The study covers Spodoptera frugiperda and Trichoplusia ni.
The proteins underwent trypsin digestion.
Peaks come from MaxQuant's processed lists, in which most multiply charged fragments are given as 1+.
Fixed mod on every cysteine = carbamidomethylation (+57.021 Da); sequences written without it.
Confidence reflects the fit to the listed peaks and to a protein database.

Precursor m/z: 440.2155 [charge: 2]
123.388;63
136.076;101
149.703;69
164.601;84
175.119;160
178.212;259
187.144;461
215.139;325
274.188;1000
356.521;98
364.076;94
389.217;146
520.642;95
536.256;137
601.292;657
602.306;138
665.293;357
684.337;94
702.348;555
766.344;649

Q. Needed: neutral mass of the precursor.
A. M = (m/z − 1.00728) × 2 = 878.416 Da.

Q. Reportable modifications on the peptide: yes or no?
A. Yes (oxidation on M4).

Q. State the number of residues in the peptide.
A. The peptide has 7 residues.

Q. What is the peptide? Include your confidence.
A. LTEM[Oxidation]DVR, high, 99%

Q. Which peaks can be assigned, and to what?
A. y1 (175.119) | a2 (187.144) | b2 (215.139) | y2 (274.188) | y3 (389.217) | y4 (536.256) | y5-CH4SO (601.292) | y5 (665.293) | y6-CH4SO (702.348) | y6 (766.344)

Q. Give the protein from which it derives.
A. Inter-alpha-trypsin inhibitor heavy chain H4-like isoform X1 (LOC113492781, A0A7E5VDC6, Trichoplusia ni), residues 60 to 66.

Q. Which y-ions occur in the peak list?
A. y1, y2, y3, y4, y5 and y6.

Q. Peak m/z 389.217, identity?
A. m/z 389.217 is due to y3, that is, the last 3 residues (DVR), charge 1+.

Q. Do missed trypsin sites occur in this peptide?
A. No, none.